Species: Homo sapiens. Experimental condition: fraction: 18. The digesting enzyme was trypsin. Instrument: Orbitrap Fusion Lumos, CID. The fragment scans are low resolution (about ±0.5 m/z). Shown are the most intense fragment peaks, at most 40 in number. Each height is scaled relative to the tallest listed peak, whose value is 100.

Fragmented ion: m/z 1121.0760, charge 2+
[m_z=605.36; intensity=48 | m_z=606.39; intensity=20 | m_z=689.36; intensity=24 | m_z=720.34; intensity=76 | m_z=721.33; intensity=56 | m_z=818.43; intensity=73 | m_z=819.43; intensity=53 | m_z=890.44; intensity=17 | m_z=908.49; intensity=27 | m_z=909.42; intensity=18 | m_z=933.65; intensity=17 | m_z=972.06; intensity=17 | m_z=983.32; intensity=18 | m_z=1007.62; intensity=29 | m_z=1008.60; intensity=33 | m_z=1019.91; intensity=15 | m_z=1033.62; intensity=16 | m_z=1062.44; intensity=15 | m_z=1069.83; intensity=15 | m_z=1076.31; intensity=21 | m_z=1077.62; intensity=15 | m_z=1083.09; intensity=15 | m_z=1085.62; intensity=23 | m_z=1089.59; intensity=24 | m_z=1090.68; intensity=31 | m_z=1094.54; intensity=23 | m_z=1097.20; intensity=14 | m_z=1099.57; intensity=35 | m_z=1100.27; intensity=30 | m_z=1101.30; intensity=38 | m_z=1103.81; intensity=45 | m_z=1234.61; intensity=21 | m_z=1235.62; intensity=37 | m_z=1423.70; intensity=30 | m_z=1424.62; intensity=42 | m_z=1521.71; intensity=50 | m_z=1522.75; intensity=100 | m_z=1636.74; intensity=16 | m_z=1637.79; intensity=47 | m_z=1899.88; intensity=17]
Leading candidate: [TMT6plex]-LFDDSTVTTVDESQVVTR (90%)
Formula: C93[13C]4H158N23[15N]O36
Calculated monoisotopic mass: 2240.1375 Da
Matched intensity: 37%
Backbone bonds with an ion: 7 of 17
Source protein: Ubiquitin carboxyl-terminal hydrolase 19 (USP19, O94966)
Protein positions: 1187-1204
Stretches of unproven order: L1-D3, S5-T6, T8-V10, S13-R18
Explained peaks: 605.36 b3; 606.39 b3 isotope; 689.36 y6; 720.34 b4; 818.43 y7; 890.44 b6-H2O; 908.49 b6; 909.42 b6 isotope; 933.65 y8; 1007.62 b7; 1234.61 y11; 1423.70 b11; 1521.71 y14; 1636.74 y15